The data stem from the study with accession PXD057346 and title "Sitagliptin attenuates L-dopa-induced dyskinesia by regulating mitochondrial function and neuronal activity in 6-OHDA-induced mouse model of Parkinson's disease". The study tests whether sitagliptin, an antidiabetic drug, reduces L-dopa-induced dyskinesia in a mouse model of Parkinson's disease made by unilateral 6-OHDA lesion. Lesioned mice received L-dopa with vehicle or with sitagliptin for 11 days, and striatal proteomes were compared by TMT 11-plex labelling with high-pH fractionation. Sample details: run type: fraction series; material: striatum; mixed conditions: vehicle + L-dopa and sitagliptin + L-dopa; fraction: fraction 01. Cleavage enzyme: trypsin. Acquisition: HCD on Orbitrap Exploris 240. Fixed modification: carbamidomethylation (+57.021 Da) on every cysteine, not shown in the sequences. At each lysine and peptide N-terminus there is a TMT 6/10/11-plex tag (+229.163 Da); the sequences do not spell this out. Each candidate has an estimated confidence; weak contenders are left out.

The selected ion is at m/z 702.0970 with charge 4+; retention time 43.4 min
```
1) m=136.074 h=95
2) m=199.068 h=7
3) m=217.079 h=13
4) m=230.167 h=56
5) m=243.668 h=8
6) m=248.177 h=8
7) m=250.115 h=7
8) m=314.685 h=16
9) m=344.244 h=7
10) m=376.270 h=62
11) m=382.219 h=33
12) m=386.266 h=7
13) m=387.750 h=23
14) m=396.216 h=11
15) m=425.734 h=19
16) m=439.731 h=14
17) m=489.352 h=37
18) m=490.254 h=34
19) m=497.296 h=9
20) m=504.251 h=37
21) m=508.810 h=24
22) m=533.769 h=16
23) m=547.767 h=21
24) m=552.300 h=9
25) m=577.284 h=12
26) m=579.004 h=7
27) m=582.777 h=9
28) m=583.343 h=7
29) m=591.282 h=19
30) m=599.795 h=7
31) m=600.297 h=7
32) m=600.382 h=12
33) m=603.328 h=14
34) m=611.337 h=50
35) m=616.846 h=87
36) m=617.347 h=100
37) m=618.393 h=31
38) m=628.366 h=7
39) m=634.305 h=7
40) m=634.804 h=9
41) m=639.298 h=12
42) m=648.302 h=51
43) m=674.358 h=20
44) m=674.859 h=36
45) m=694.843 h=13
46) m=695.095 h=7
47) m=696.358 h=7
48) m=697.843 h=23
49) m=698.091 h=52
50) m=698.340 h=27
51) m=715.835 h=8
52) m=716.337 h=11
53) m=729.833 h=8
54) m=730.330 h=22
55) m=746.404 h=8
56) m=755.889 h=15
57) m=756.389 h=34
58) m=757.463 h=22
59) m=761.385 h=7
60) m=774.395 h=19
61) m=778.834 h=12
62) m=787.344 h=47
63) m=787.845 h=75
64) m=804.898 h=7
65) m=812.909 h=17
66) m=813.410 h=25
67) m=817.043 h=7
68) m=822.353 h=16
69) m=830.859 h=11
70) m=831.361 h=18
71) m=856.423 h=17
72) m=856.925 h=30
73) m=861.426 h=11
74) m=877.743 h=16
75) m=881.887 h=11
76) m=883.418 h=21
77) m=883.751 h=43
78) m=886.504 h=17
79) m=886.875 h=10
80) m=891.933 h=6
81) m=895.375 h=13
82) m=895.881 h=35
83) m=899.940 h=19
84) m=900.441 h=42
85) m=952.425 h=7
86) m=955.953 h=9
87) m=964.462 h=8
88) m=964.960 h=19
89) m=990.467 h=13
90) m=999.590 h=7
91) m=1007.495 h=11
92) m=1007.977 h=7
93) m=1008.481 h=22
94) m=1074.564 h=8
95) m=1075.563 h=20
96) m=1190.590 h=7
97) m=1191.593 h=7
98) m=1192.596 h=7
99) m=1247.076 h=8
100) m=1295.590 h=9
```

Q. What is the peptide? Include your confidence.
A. RQNYSESSNYDSELEREIK
Probability correct: 99%
Also possible: none

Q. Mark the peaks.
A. {"376.270": "y1", "489.352": "y2", "618.393": "y3", "387.750": "y4^2", "508.810": "y6^2", "616.846": "y8^2", "674.358": "y9^2", "755.889": "y10^2", "812.909": "y11^2", "856.423": "y12^2", "899.940": "y13^2", "600.297": "y13^3", "964.462": "y14^2", "1007.977": "y15^2", "386.266": "b1", "628.366": "b3", "314.685": "b3^2", "396.216": "b4^2", "439.731": "b5^2", "1007.495": "b6", "504.251": "b6^2", "547.767": "b7^2", "591.282": "b8^2", "1295.590": "b9", "648.302": "b9^2", "729.833": "b10^2", "787.344": "b11^2", "830.859": "b12^2", "895.375": "b13^2", "600.382": "y3-H2O", "757.463": "y4-NH3", "886.504": "y5-NH3", "999.590": "y6-NH3", "955.953": "y14-NH3^2", "497.296": "b2-NH3", "611.337": "b3-NH3", "774.395": "b4-NH3", "861.426": "b5-NH3", "990.467": "b6-NH3", "639.298": "b9-H2O^2", "778.834": "b11-NH3^2", "822.353": "b12-NH3^2", "886.875": "b13-NH3^2", "697.843": "precursor-NH3^4", "199.068": "int SE-H2O", "217.079": "int SE", "136.074": "immonium Y", "230.167": "whole tag", "617.347": "y8^2 13C", "698.091": "precursor-NH3^4 13C", "698.340": "precursor-NH3^4 13C2", "787.845": "b11^2 13C", "813.410": "y11^2 13C", "831.361": "b12^2 13C", "856.925": "y12^2 13C"}

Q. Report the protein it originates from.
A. Transcriptional regulator ATRX (Atrx, Q61687), residues 790 to 808.

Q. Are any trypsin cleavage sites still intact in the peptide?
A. 2 altogether: after R1 and R16.